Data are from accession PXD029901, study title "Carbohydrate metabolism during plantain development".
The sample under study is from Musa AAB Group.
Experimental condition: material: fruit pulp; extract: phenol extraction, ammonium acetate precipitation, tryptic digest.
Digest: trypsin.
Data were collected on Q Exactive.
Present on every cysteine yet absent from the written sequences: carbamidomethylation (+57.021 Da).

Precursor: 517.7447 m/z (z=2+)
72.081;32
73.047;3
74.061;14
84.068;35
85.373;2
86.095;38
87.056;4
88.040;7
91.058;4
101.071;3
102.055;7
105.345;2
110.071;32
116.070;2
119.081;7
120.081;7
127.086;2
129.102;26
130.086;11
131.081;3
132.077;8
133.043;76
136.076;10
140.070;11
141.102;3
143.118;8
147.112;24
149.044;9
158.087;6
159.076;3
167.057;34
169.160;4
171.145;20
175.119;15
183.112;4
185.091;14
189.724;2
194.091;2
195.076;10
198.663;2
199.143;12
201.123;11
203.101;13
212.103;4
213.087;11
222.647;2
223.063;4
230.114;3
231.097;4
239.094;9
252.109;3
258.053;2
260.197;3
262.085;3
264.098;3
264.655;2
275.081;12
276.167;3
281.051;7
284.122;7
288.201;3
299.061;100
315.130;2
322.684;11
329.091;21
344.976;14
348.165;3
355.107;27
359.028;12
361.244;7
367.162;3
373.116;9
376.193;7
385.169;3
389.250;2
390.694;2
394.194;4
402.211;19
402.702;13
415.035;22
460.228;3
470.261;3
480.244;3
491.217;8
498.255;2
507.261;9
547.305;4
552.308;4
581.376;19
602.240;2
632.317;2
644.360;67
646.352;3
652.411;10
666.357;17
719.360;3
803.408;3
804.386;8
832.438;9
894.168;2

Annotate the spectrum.
147.11 → y1
260.20 → y2
361.24 → y3
547.31 → y5
644.36 → y6
322.68 → y6²⁺
804.39 → y7
402.70 → y7²⁺
231.10 → b2
129.10 → y1-H2O
130.09 → y1-NH3
213.09 → b2-H2O
373.12 → b3-H2O
102.06 → a1
203.10 → a2
284.12 → internal PAD
385.17 → internal PADT
498.26 → internal PADTL
74.06 → immonium T
86.10 → immonium L/I
88.04 → immonium D
133.04 → immonium C(cam)

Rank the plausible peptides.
{"ETCPADTLK": "99%"}

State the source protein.
(wild Malaysian banana) hypothetical protein (GSMUA_150830.1, A0A804JCM9, Musa acuminata), residues 172 to 180.

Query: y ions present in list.
y1, y2, y3, y5, y6 and y7.